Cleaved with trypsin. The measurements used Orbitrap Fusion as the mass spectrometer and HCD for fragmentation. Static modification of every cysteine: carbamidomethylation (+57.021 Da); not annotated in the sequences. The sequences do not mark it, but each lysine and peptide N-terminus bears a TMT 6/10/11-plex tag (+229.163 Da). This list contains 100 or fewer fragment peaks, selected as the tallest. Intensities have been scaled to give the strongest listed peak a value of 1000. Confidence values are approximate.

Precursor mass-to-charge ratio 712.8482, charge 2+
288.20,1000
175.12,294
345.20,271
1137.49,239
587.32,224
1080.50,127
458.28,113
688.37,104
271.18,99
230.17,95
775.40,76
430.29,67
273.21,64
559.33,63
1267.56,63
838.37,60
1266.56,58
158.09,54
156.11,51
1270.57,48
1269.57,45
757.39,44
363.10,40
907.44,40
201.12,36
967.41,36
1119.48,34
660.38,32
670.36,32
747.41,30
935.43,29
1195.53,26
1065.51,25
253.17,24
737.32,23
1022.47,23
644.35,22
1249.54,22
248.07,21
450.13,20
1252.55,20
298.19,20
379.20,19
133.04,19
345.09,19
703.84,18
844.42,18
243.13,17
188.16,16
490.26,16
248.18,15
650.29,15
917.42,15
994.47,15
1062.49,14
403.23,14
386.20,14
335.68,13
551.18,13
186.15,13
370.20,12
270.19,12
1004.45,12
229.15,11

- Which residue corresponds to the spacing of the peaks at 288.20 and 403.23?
  The peaks are 115.03 apart, matching aspartate (D) with residue mass 115.03.

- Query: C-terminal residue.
  It is arginine (R).

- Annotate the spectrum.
  immonium C(cam) (133.04); y1-NH3 (158.09); y1 (175.12); intact tag (230.17); int(LE) (243.13); int(SC) (248.07); y2-H2O (270.19); y2-NH3 (271.18); y2 (288.20); int(CSD-H2O) (345.09); b1 (345.20); int(CSD) (363.10); y3-NH3 (386.20); y3 (403.23); a2 (430.29); int(SCSD) (450.13); b2 (458.28); y4 (490.26); a3 (559.33); b3 (587.32); y5 (650.29); a4 (660.38); b4-H2O (670.36); b4 (688.37); parent-H2O^2+ (703.84); y6 (737.32); a5 (747.41); b5-H2O (757.39); b5 (775.40); y7 (838.37); a6 (907.44); b6-H2O (917.42); b6 (935.43); y8 (967.41); a7 (994.47); b7-H2O (1004.45); b7 (1022.47); y9-H2O (1062.49); y9 (1080.50); b8-H2O (1119.48); b8 (1137.49)

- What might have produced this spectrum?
  1. DLETSCSDIR - confident

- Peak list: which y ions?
  y1, y2, y3, y4, y5, y6, y7, y8 and y9.